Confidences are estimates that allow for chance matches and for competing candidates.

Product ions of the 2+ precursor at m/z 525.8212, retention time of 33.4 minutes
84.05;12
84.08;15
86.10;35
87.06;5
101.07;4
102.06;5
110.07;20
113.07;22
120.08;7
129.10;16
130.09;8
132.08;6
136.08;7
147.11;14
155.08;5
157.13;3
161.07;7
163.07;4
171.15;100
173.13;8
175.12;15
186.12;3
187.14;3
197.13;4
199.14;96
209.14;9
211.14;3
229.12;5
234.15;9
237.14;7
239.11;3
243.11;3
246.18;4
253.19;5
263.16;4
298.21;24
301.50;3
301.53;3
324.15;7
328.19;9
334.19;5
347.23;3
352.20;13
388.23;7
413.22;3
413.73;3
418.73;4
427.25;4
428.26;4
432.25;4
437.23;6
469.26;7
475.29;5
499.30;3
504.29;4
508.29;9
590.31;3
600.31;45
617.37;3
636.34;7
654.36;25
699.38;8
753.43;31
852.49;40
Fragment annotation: {"175.12": "y1 +R", "428.26": "y4 +GPV", "263.16": "y5++ +P", "654.36": "y6 +E", "753.43": "y7 +V", "852.49": "y8 +V", "199.14": "b2 +VV", "298.21": "b3 +V", "508.29": "y5-NH3", "636.34": "y6-H2O", "171.15": "a2", "155.08": "PG internal", "197.13": "PV internal", "229.12": "VE internal", "328.19": "VVE internal", "427.25": "VVVE internal", "84.05": "immonium E-H2O", "102.06": "immonium E"}
Plausible peptides: {"VVVVEPGPVR": "99%"}
Modified residues: none; Elemental formula: C48H83N13O13; Monoisotopic mass: 1049.6233 Da; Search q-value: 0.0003; Measured neutral mass: 1049.628 Da

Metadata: Derived from Streptomyces peucetius subsp. caesius. For digestion, trypsin was used. MS/MS on Q Exactive HF, fragmentation by HCD.